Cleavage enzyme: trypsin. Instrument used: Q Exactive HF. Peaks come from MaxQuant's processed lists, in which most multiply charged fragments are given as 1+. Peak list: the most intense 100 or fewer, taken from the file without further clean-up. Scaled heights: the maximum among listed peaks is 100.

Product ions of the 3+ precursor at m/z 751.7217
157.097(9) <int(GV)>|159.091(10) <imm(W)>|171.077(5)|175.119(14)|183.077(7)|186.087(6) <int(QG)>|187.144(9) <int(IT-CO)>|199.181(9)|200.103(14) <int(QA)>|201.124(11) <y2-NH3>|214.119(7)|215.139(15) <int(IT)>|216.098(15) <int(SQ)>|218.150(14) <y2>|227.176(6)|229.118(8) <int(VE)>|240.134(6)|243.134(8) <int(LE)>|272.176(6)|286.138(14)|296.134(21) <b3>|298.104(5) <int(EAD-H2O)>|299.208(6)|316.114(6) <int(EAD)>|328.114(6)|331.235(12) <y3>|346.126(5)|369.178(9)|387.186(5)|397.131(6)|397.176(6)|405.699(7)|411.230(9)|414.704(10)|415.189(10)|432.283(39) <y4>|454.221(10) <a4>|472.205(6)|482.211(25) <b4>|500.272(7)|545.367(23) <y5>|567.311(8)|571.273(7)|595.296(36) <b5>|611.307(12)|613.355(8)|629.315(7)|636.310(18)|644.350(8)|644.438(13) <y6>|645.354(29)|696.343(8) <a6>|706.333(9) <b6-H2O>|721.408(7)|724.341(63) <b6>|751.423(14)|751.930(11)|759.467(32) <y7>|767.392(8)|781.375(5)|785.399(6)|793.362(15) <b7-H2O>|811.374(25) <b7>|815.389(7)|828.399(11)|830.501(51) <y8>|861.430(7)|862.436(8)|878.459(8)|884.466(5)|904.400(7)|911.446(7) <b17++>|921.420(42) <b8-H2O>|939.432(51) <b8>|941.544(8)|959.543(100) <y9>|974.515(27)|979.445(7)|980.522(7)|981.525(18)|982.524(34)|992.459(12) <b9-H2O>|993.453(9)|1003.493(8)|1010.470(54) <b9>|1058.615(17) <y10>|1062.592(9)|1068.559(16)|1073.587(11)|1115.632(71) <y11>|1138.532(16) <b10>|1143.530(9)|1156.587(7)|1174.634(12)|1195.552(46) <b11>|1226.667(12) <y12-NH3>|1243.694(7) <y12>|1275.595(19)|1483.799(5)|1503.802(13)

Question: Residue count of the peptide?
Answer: It has 21 residues.

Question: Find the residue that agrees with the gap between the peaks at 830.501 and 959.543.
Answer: The peaks are 129.042 apart, matching glutamate (E) with residue mass 129.043.

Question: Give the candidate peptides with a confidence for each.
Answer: TGHWLESQAQGVEADVITLAK
Confidence: very high, 99%

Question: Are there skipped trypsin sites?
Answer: No, none.

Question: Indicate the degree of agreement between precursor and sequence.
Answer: The theoretical m/z is 751.7218, which gives an error of -0.2 ppm.